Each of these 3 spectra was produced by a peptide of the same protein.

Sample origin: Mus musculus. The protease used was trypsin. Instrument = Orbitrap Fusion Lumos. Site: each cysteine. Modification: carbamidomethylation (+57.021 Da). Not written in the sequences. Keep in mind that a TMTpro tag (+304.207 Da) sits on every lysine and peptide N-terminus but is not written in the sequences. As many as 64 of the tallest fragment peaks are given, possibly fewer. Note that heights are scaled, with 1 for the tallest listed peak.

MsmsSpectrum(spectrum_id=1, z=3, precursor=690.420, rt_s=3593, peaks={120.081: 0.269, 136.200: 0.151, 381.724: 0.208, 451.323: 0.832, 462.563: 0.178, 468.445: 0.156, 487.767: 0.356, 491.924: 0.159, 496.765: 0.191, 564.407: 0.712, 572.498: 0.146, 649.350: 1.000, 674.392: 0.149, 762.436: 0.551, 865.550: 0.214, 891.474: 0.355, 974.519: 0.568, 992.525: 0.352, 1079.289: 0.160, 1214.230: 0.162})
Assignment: ESQIETLVTSLLK
Conf.: 0.99
Identified fragments:
mz,ion
451.323,y1
564.407,y2
649.350,b3
762.436,b4
891.474,b5
974.519,b6-H2O
992.525,b6

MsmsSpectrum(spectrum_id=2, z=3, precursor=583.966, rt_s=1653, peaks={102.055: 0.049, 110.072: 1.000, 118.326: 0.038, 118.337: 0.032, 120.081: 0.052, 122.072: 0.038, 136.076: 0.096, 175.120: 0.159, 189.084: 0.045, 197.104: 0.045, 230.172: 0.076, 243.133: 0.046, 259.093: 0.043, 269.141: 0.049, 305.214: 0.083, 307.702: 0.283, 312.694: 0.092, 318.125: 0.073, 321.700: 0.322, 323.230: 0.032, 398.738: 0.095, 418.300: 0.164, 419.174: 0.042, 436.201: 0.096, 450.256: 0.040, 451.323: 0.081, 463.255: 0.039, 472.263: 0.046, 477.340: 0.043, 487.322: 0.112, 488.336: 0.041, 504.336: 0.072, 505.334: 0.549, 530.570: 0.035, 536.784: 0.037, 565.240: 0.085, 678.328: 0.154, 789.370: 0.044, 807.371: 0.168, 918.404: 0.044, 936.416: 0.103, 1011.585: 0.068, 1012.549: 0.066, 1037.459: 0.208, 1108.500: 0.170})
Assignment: ISHATEELETCR
Conf.: 0.99
Identified fragments:
mz,ion
102.055,imm. E
110.072,imm. H
175.120,y1
243.133,int(EL)
259.093,int(EE)
305.214,tag ion
312.694,b3-H2O^2
318.125,y2-NH3
321.700,b3^2
398.738,b5-H2O^2
418.300,b1
419.174,y3-NH3
436.201,y3
463.255,b6-H2O^2
472.263,b6^2
477.340,a2
487.322,b2-H2O
505.334,b2
536.784,b7^2
565.240,y4
678.328,y5
789.370,y6-H2O
807.371,y6
918.404,y7-H2O
936.416,y7
1037.459,y8
1108.500,y9

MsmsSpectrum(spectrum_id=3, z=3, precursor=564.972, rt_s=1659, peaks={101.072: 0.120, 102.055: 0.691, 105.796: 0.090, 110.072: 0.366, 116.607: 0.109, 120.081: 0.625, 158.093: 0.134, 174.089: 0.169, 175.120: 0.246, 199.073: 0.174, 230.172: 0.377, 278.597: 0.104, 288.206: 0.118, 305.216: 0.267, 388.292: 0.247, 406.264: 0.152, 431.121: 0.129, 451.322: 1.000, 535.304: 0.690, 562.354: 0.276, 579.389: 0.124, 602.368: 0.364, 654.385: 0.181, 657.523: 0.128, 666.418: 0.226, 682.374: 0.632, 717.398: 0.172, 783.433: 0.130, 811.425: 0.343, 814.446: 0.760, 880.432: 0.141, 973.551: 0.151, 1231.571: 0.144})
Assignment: TEFESESQK
Conf.: 0.99
Identified fragments:
mz,ion
101.072,imm. Q
102.055,imm. E
120.081,imm. F
305.216,tag ion
406.264,b1
451.322,y1
535.304,b2
562.354,y2-NH3
579.389,y2
654.385,a3
666.418,y3
682.374,b3
811.425,b4
880.432,b5-H2O

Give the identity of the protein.
Melanoma inhibitory activity protein 2 (Mia2, Q91ZV0).

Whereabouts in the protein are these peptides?
ESQIETLVTSLLK (858-870), TEFESESQK (964-972), ISHATEELETCR (1016-1027).

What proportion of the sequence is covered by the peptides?
In residues: 34 of 1396, or 2%.